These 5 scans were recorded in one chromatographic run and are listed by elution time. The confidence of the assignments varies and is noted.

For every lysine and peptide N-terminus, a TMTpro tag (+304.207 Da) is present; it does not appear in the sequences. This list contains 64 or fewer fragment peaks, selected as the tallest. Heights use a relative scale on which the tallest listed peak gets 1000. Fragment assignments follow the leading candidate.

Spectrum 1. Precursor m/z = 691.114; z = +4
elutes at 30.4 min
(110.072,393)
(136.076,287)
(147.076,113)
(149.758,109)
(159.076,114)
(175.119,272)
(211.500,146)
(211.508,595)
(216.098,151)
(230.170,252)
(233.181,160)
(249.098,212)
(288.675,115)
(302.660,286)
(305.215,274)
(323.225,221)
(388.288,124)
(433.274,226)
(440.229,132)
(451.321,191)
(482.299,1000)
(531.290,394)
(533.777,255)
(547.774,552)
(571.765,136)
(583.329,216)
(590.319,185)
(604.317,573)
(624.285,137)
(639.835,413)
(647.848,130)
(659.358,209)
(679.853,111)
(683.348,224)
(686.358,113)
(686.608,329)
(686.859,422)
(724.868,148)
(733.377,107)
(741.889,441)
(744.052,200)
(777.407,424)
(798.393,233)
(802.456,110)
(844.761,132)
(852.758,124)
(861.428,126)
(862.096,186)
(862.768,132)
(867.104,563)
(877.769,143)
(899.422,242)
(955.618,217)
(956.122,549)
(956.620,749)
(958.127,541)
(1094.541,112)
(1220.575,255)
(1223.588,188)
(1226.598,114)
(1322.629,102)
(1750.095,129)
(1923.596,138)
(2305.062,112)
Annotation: 175.12 (y1 +R) | 531.29 (y5) | 482.30 (y6++ +K) | 583.33 (y8++ +SD) | 647.85 (y9++ +E) | 741.89 (y11++ +ST) | 777.41 (y12++ +A) | 288.68 (b2++ +RD) | 440.23 (b5++ +SSE) | 1094.54 (b7 +SQ) | 547.77 (b7++) | 604.32 (b8++ +L) | 639.84 (b9++ +A) | 683.35 (b10++ +S) | 798.39 (b12++ +TE) | 899.42 (b14++ +SD) | 744.05 (b15+++ +K) | 862.77 (b19+++) | 733.38 (b4-NH3) | 724.87 (b11-H2O++) | 686.36 (prec-H2O++++) | 686.61 (prec-NH3++++) | 159.08 (internal AS) | 216.10 (internal SQ) | 305.22 (intact tag) | 686.86 (prec-NH3++++ iso1)
Top candidate: RDSSESQLASTESDKPTTGR at M+1 99%
Explained intensity: 46% | Cleavages seen: 11 of 19 | Order not fixed by the main ion series: R1-D2, S3-E5, S6-Q7, S13-D14, P16-G19

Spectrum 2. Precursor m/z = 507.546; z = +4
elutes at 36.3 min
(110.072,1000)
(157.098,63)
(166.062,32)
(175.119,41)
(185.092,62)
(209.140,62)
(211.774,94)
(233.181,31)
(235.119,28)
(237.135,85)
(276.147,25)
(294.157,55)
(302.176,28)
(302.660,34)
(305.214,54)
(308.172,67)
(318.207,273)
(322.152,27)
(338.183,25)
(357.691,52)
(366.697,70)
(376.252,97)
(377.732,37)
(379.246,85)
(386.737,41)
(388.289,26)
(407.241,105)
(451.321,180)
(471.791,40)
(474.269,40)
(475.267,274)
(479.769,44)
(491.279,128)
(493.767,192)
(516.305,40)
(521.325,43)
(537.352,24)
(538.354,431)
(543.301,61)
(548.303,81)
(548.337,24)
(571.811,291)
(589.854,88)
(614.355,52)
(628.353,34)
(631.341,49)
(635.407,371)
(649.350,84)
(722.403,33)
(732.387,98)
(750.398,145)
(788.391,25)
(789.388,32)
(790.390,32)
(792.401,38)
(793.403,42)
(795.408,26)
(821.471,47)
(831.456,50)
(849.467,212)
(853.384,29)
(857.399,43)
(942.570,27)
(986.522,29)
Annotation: 451.32 (y1 +K) | 538.35 (y2 +S) | 635.41 (y3 +P) | 318.21 (y3++) | 386.74 (y4++ +H) | 942.57 (y6 +GI) | 471.79 (y6++) | 521.33 (y7++ +V) | 589.85 (y8++ +H) | 376.25 (b1 +A) | 491.28 (b2 +N(deam)) | 548.30 (b3 +G) | 649.35 (b4 +T) | 750.40 (b5 +T) | 849.47 (b6 +V) | 986.52 (b7 +H) | 493.77 (b7++) | 543.30 (b8++ +V) | 571.81 (b9++ +G) | 628.35 (b10++ +I) | 377.73 (y4-H2O++) | 631.34 (b4-H2O) | 732.39 (b5-H2O) | 831.46 (b6-H2O) | 722.40 (a5) | 821.47 (a6) | 157.10 (internal VG) | 185.09 (internal PS) | 209.14 (internal VH-CO) | 235.12 (internal HP) | 237.14 (internal VH) | 294.16 (internal HVG) | 308.17 (internal GIH) | 322.15 (internal HPS) | 338.18 (internal TVH) | 407.24 (internal HVGI) | 110.07 (Imm-H) | 305.21 (intact tag)
Top candidate: AN(deam)GTTVHVGIHPSK 99%
Explained intensity: 79% | Cleavages seen: 13 of 13 | Order not fixed by the main ion series: none

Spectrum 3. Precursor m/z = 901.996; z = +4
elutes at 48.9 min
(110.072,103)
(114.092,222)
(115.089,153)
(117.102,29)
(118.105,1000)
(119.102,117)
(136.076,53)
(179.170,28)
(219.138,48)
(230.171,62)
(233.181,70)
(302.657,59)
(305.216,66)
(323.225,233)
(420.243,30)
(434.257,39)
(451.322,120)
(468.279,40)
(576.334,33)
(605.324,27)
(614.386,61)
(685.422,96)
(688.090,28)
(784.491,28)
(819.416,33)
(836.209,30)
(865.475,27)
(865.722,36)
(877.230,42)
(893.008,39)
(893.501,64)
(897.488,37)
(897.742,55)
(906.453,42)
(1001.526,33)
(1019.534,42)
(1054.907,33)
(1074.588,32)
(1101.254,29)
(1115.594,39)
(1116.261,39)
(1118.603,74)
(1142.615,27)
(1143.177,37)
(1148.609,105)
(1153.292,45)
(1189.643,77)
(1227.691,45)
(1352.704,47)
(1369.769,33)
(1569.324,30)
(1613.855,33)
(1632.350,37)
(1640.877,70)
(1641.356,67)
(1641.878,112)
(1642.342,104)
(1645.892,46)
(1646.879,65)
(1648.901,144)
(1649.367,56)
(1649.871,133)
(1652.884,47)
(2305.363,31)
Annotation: 434.26 (b1 +E) | 576.33 (b3 +AA) | 819.42 (b5 +EN) | 906.45 (b6 +S) | 1019.53 (b7 +L) | 1118.60 (b8 +V) | 1189.64 (b9 +A) | 1352.70 (b10 +Y) | 893.01 (b11++ +K) | 1001.53 (b7-H2O) | 1148.61 (b17-NH3++) | 1649.87 (b26-H2O++) | 897.49 (prec-NH3++++) | 110.07 (Imm-H) | 136.08 (Imm-Y) | 305.22 (intact tag) | 897.74 (prec-NH3++++ iso1)
Top candidate: EAAENSLVAYKAASDIAMTELPPTHPIR at M+1 90%
Explained intensity: 21% | Cleavages seen: 9 of 27 | Order not fixed by the main ion series: E4-N5, A12-R28

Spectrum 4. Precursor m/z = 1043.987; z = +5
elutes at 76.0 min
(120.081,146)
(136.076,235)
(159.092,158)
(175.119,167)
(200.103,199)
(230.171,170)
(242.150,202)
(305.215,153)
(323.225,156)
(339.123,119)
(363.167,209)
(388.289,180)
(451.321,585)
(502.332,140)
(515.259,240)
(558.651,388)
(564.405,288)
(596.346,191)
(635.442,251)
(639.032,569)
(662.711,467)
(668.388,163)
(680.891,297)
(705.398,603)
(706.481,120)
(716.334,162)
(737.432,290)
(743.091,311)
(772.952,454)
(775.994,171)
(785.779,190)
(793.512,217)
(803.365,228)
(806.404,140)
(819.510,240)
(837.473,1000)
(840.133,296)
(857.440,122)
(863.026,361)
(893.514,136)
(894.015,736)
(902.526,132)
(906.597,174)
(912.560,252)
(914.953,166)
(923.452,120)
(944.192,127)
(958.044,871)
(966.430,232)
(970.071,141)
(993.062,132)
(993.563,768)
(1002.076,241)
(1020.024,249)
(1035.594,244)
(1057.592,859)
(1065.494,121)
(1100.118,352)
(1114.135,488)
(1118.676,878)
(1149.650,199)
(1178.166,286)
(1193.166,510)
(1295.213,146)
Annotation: 451.32 (y1 +K) | 564.41 (y2 +L) | 635.44 (y3 +A) | 706.48 (y4 +A) | 793.51 (y5 +S) | 906.60 (y6 +L) | 1118.68 (y8 +PD) | 775.99 (y9++ +K) | 819.51 (y10++ +S) | 863.03 (y11++ +S) | 912.56 (y12++ +V) | 970.07 (y13++ +D) | 1035.59 (y14++ +M) | 1100.12 (y15++ +E) | 1149.65 (y16++ +V) | 1193.17 (y17++ +S) | 680.89 (b6++) | 737.43 (b7++ +I) | 772.95 (b8++ +A) | 837.47 (b9++ +E) | 558.65 (b9+++) | 894.02 (b10++ +L) | 596.35 (b10+++) | 958.04 (b11++ +Q) | 639.03 (b11+++) | 993.56 (b12++ +A) | 662.71 (b12+++) | 1057.59 (b13++ +Q) | 705.40 (b13+++) | 1114.14 (b14++ +I) | 743.09 (b14+++) | 1178.17 (b15++ +Q) | 785.78 (b15+++) | 840.13 (b16+++ +Y) | 1295.21 (b17++ +A) | 944.19 (b19+++ +QI) | 200.10 (internal QA) | 242.15 (internal LQ) | 363.17 (internal QYA) | 136.08 (Imm-Y) | 305.22 (intact tag)
Top candidate: KVHEEEIAELQAQIQYAQISVEMDVSSKPDLSAALK at M+1 98%
Explained intensity: 80% | Cleavages seen: 28 of 35 | Order not fixed by the main ion series: K1-E6, Q18-I19, P29-D30

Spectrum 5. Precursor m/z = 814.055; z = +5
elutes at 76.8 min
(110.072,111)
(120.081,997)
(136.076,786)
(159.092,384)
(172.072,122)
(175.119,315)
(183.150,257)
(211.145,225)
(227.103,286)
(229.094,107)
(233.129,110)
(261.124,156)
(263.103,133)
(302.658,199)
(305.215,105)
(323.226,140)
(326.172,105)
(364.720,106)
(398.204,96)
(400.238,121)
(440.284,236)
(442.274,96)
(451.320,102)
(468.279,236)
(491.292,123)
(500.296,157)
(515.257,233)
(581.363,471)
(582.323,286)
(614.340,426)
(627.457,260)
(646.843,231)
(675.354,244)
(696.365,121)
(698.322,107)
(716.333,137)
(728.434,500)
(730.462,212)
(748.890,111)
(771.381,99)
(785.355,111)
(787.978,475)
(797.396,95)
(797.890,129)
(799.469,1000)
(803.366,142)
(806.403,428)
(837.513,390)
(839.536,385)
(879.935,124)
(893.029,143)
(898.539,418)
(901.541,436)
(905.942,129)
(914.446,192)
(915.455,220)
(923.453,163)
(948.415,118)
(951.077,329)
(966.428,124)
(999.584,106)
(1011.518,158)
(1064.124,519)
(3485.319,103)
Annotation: 175.12 (y1 +R) | 627.46 (y5) | 839.54 (y7 +PD) | 730.46 (y10++ +TSK) | 787.98 (y11++ +D) | 837.51 (y12++ +V) | 901.54 (y13++ +Q) | 951.08 (y14++ +V) | 1064.12 (y16++ +PE) | 468.28 (b1 +Y) | 581.36 (b2 +L) | 728.43 (b3 +F) | 799.47 (b4 +A) | 898.54 (b5 +V) | 999.58 (b6 +T) | 893.03 (y13-NH3++) | 440.28 (a1) | 172.07 (internal GN) | 227.10 (internal PE) | 229.09 (internal NN) | 326.17 (internal PEV) | 120.08 (Imm-F) | 136.08 (Imm-Y) | 305.22 (intact tag)
Top candidate: YLFAVTGNGLANQGNNPEVQVDTSKPDILILR at M+1 75%

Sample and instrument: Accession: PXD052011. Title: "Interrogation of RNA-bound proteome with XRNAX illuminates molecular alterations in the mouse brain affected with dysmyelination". The sample was prepared from Mus musculus. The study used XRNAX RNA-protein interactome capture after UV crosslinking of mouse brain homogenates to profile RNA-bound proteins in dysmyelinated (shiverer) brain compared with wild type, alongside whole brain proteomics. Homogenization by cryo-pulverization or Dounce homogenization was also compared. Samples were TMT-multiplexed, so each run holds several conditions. Sample details: material: whole brain. Digested with trypsin. The instrument in this experiment was Q Exactive HF-X; ions were fragmented by HCD.